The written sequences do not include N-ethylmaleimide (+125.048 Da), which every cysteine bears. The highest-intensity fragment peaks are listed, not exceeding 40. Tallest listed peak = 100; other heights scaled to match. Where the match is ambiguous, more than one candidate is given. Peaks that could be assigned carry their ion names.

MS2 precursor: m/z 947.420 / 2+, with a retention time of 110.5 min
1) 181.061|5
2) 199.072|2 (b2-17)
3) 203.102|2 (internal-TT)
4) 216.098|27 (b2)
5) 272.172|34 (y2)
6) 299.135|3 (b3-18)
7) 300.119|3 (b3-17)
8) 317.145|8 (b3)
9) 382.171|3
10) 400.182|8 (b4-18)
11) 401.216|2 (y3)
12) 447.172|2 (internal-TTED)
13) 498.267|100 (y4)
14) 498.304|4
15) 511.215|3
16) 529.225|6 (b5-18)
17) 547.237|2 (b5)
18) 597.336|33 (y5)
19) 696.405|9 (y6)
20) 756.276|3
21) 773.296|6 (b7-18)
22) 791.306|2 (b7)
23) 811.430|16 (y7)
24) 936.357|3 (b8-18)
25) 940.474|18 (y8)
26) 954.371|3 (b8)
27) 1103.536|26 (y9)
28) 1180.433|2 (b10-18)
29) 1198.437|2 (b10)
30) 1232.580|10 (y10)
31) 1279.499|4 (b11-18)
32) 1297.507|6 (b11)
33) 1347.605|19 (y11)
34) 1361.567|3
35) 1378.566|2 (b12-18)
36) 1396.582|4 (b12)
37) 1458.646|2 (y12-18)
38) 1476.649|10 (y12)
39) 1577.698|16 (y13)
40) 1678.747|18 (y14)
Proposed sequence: SQTTEDEYEDVVPEPR
Match confidence: 99%
Matched intensity: 95%
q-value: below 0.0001
Neutral mass: 1892.825 Da
Order not shown by the fragments: S1-Q2, P15-R16

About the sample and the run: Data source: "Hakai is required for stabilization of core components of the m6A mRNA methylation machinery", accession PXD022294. The sample was sourced from Drosophila melanogaster. Conditions of this sample: strain: S2R+; material: cells; genotype: control knockdown (lacZ dsRNA). The enzyme used for digestion was trypsin. How were the spectra acquired? On Q Exactive Plus, using HCD.